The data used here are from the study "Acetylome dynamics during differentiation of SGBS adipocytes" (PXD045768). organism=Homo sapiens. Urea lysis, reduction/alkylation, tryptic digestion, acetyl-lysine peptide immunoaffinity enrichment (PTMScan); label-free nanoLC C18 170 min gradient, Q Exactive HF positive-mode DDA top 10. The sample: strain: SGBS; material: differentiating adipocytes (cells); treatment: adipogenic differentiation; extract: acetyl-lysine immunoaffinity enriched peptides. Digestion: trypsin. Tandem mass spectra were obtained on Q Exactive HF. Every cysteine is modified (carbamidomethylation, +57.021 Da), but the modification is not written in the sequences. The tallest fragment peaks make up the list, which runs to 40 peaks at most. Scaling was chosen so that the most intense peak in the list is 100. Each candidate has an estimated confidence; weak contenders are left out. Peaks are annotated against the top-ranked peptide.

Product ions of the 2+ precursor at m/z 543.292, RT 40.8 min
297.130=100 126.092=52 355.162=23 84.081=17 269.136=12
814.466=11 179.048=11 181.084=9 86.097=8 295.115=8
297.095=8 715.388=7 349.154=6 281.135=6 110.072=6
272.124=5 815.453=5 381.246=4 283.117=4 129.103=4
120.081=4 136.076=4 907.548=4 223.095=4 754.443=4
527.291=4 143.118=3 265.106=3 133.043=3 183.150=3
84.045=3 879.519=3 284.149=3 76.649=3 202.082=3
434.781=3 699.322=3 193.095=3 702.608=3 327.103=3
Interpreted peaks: 86.097 (L/I immonium), 126.092 (K(ac)-NH3 immonium), 133.043 (C(cam) immonium), 143.118 (K(ac) immonium), 179.048 (y1), 272.124 (b3), 349.154 (y2), 527.291 (b5), 715.388 (y5), 814.466 (y6), 907.548 (b8)
Interpretation: DGVVRPLK(+42.01)C
Conf.: near certain, 99%
Modifications: acetylation on K8
Intensity explained: 31%
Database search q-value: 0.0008
From protein: Fatty acid synthase (FASN, P49327)
Neutral mass: 1084.569 Da
Cleavage: one end was not made by the enzyme